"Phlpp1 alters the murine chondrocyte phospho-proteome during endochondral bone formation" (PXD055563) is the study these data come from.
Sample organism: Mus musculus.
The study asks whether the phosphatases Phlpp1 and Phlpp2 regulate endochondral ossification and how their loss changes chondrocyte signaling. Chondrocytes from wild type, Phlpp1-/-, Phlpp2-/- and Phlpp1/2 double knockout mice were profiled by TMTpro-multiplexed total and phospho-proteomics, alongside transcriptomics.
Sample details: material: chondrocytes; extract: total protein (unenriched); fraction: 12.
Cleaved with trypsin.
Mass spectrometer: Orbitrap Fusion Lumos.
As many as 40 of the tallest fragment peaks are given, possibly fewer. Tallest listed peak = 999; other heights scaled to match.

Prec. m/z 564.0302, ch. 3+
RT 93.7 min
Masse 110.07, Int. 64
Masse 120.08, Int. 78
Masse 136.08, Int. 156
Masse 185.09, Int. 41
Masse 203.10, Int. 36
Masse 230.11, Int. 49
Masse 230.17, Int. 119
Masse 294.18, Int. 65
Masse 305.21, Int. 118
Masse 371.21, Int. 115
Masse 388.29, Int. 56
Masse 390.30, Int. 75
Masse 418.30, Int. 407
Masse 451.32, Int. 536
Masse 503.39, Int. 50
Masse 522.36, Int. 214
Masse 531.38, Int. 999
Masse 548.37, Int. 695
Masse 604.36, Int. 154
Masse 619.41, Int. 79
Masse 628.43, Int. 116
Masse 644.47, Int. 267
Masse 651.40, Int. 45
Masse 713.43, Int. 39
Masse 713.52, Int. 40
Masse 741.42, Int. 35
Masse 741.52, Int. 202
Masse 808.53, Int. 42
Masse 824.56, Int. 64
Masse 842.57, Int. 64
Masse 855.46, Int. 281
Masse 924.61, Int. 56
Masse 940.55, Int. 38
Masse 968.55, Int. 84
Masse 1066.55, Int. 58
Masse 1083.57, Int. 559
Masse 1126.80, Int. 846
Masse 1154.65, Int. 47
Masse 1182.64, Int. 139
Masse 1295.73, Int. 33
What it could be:
* (+304.21)-LIPLTTQAPK(+304.21) - 99%
Mods: a TMTpro tag on the N-terminus and a TMTpro tag on K10; Formula: C66[13C]14H138N14[15N]4O20; Precursor error: +0.1 ppm; Explained intensity: 50%; Cleavages seen: 8 of 9; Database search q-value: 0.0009; Organism: Mus musculus; Neutral mass: 1689.069 Da
Explained peaks: 451.32 -> y1, 548.37 -> y2, 619.41 -> y3, 418.30 -> b1, 531.38 -> b2, 628.43 -> b3, 741.52 -> b4, 842.57 -> b5, 824.56 -> b5-H2O, 390.30 -> a1, 503.39 -> a2, 713.52 -> a4, 185.09 -> TT-H2O internal, 203.10 -> TT internal, 230.11 -> TQ internal, 305.21 -> whole tag